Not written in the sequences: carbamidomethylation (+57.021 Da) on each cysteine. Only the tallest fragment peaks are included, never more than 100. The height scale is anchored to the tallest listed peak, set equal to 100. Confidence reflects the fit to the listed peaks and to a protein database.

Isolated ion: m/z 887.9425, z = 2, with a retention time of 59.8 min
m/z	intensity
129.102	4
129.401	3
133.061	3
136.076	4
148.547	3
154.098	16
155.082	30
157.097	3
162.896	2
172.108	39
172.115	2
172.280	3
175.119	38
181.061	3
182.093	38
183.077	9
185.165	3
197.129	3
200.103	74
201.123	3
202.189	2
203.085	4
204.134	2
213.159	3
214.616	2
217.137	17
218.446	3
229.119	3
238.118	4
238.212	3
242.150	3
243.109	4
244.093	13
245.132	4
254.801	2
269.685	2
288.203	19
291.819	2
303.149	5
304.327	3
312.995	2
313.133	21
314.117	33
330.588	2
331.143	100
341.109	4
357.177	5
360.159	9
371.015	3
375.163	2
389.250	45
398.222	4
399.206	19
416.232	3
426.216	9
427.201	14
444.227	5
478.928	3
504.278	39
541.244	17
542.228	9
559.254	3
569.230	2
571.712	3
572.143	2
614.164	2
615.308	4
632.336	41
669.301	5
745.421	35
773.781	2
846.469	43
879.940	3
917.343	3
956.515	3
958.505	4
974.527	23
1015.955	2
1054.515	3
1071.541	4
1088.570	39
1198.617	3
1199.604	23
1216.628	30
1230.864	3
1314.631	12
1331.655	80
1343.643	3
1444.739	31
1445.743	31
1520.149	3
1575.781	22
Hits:
  QAMIDQNQTLQDTIR - confident, 99%
Elemental formula: C72H123N23O27S | Theoretical neutral mass: 1773.8679 Da | Precursor error: +1.4 ppm | Matched intensity: 85% | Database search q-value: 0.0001
Peaks accounted for:
mz,ion
172.108,a2+
175.119,y1+
182.093,b2-H2O+
183.077,b2-NH3+
200.103,b2+
201.123,internal ID-CO
203.085,internal AM
217.137,internal MI-CO
229.119,internal ID
242.150,internal LQ
243.109,internal QN
244.093,internal DQ
245.132,internal MI
288.203,y2+
303.149,a3+
313.133,b3-H2O+
314.117,b3-NH3+
331.143,b3+
357.177,internal IDQ
360.159,internal MID
389.250,y3+
416.232,a4+
426.216,b4-H2O+
427.201,b4-NH3+
444.227,b4+
504.278,y4+
541.244,b5-H2O+
542.228,b5-NH3+
559.254,b5+
615.308,y5-NH3+
632.336,y5+
669.301,b6-H2O+
745.421,y6+
846.469,y7+
956.515,y8-H2O+
974.527,y8+
1071.541,y9-NH3+
1088.570,y9+
1198.617,y10-H2O+
1199.604,y10-NH3+
1216.628,y10+
1314.631,y11-NH3+
1331.655,y11+
1444.739,y12+
1445.743,y12+ isotope
1575.781,y13+

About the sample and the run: Proteins were proteolysed with trypsin. The measurements were made on Q Exactive.